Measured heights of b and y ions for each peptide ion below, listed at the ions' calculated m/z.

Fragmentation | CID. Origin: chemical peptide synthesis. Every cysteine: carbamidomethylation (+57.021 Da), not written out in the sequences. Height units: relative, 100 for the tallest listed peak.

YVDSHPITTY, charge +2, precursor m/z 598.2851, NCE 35
182.081 26 y(1)
263.139 27 b(2)
283.129 44 y(2)
350.158 1 b(6)++
366.190 7 y(6)++
378.166 9 b(3)
384.177 27 y(3)
409.706 1 y(7)++
457.224 2 b(8)++
465.198 4 b(4)
467.219 3 y(8)++
497.261 2 y(4)
507.748 44 b(9)++
516.753 7 y(9)++
602.257 1 b(5)
699.310 1 b(6)
731.372 4 y(6)
812.394 70 b(7)
818.404 11 y(7)
913.441 69 b(8)
933.431 100 y(8)
1014.489 82 b(9)
1032.500 6 y(9)

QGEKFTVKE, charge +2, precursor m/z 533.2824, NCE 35
186.087 3 b(2)
222.116 1 b(4)++
276.155 45 y(2)
312.174 1 y(5)++
315.130 6 b(3)
346.174 1 b(6)++
375.224 12 y(3)
376.221 14 y(6)++
395.708 6 b(7)++
443.225 4 b(4)
459.756 100 b(8)++
469.253 33 y(8)++
476.271 31 y(4)
590.293 4 b(5)
623.340 13 y(5)
691.341 7 b(6)
751.435 10 y(6)
790.409 39 b(7)
880.477 5 y(7)
918.504 15 b(8)
937.499 4 y(8)

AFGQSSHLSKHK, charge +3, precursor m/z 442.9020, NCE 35
147.113 1 y(1)
219.113 9 b(2)
250.153 1 y(4)++
276.134 1 b(3)
284.172 1 y(2)
306.695 1 y(5)++
358.162 1 b(7)++
375.224 1 y(6)++
404.193 1 b(4)
412.267 1 y(3)
414.704 1 b(8)++
418.741 1 y(7)++
458.220 1 b(9)++
462.257 3 y(8)++
491.225 1 b(5)
499.299 1 y(4)
522.267 1 b(10)++
526.286 2 y(9)++
554.797 100 y(10)++
578.257 1 b(6)
590.797 2 b(11)++
612.383 1 y(5)
628.331 8 y(11)++
715.316 1 b(7)
749.442 1 y(6)
828.400 1 b(8)
915.432 1 b(9)
923.506 1 y(8)
1043.527 1 b(10)

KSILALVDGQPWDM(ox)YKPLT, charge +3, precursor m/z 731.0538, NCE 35
216.134 2 b(2)
233.150 1 y(2)
257.173 2 b(5)++
311.184 2 y(5)++
329.218 3 b(3)
330.202 15 y(3)
363.250 3 b(7)++
442.215 9 y(7)++
442.302 9 b(4)
449.274 4 b(9)++
458.297 9 y(4)
513.303 16 b(10)++
513.340 16 b(5)
535.255 3 y(8)++
583.781 76 y(9)++
621.361 20 y(5)
626.424 15 b(6)
647.810 11 y(10)++
654.869 18 b(12)++
676.321 18 y(11)++
712.383 94 b(13)++
725.492 2 b(7)
768.396 24 y(6)
783.369 15 y(13)++
785.900 7 b(14)++
839.911 10 y(14)++
840.519 16 b(8)
867.432 20 b(15)++
875.429 14 y(15)++
883.423 33 y(7)
897.540 11 b(9)
931.479 100 b(16)++
931.971 100 y(16)++
980.006 19 b(17)++
988.514 9 y(17)++
1025.599 51 b(10)
1036.548 50 b(18)++
1069.502 5 y(8)
1122.652 3 b(11)
1166.555 16 y(9)
1294.614 1 y(10)
1308.731 2 b(12)
1351.635 1 y(11)
1423.758 1 b(13)
1466.662 1 y(12)